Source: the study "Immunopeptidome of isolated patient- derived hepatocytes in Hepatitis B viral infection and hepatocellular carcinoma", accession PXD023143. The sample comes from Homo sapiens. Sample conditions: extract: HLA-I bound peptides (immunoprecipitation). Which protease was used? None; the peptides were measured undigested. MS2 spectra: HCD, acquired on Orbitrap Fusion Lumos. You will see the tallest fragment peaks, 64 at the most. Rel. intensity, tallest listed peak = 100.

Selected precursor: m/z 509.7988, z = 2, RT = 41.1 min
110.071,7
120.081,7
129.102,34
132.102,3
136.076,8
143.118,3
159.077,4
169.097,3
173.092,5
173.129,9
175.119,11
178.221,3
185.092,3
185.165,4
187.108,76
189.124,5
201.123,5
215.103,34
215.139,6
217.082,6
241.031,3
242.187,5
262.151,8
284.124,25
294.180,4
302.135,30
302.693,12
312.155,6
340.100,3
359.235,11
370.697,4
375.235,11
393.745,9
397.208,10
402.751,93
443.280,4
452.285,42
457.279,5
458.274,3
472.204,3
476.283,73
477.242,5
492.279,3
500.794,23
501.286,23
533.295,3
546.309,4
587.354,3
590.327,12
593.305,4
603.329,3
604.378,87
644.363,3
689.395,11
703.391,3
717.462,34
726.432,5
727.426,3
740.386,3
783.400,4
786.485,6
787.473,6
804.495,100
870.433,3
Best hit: DVSLKTISR
Reliability: 0.99
Other candidates: -
Modified residues: none | Monoisotopic mass: 1017.5819 Da | Error: +1.2 ppm | Share of listed intensity explained: 81% | Bonds covered: 8 of 8 | Protein match: Low-density lipoprotein receptor-related protein 5 (LRP5, O75197) | Protein positions: 693-701 | Organism: Homo sapiens | Precursor neutral mass: 1017.583 Da
Assigned peaks:
110.071,7 = unknown
120.081,7 = unknown
129.102,34 = unknown
132.102,3 = unknown
136.076,8 = unknown
143.118,3 = unknown
159.077,4 = unknown
169.097,3 = unknown
173.092,5 = unknown
173.129,9 = internal SL-CO
175.119,11 = y1
178.221,3 = unknown
185.092,3 = unknown
185.165,4 = unknown
187.108,76 = a2
189.124,5 = unknown
201.123,5 = internal SL
215.103,34 = b2
215.139,6 = internal TI
217.082,6 = unknown
241.031,3 = unknown
242.187,5 = internal LK
262.151,8 = y2
284.124,25 = b3-H2O
294.180,4 = y5-NH3 2+
302.135,30 = b3
302.693,12 = y5 2+
312.155,6 = unknown
340.100,3 = unknown
359.235,11 = y6 2+
370.697,4 = unknown
375.235,11 = y3
393.745,9 = y7-H2O 2+
397.208,10 = b4-H2O
402.751,93 = y7 2+
443.280,4 = y8-H2O 2+
452.285,42 = y8 2+
457.279,5 = unknown
458.274,3 = y4-H2O
472.204,3 = unknown
476.283,73 = y4
477.242,5 = unknown
492.279,3 = unknown
500.794,23 = p-H2O 2+
501.286,23 = p-NH3 2+
533.295,3 = unknown
546.309,4 = unknown
587.354,3 = y5-NH3
590.327,12 = unknown
593.305,4 = unknown
603.329,3 = unknown
604.378,87 = y5
644.363,3 = b6
689.395,11 = unknown
703.391,3 = unknown
717.462,34 = y6
726.432,5 = unknown
727.426,3 = unknown
740.386,3 = unknown
783.400,4 = unknown
786.485,6 = y7-H2O
787.473,6 = y7-NH3
804.495,100 = y7
870.433,3 = unknown